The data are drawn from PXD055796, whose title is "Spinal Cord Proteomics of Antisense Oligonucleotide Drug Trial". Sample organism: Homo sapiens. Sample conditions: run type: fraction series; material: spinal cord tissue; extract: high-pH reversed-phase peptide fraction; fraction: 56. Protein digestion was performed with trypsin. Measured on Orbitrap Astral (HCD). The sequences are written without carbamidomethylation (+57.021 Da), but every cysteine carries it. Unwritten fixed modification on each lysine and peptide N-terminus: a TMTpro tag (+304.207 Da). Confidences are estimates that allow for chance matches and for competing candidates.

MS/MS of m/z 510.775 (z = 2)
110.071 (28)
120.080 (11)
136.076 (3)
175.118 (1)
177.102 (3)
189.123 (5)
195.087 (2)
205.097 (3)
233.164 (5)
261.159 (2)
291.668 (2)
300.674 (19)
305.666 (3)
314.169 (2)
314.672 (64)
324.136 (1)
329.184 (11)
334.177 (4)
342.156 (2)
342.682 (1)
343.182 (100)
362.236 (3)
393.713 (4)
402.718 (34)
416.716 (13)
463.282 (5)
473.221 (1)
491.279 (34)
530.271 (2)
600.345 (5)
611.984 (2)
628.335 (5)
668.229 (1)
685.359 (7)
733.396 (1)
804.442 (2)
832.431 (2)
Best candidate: GEHGFIG 90%
PTMs: only the fixed ones
Monoisotopic mass: 1019.5361 Da
Bonds covered: 5 of 6
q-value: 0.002
Protein's organism: Homo sapiens
What each peak is: y2 (189.123), y5 (530.271), b1 (362.236), b2 (491.279), b3 (628.335), b4 (685.359), b4^2+ (343.182), b5 (832.431), b5^2+ (416.716), b4-18^2+ (334.177), a2 (463.282), a3 (600.345), int. GF-28 (177.102), int. HG (195.087), int. GF (205.097), int. FI-28 (233.164), int. FI (261.159), int. HGF (342.156), immonium H (110.071), immonium F (120.080)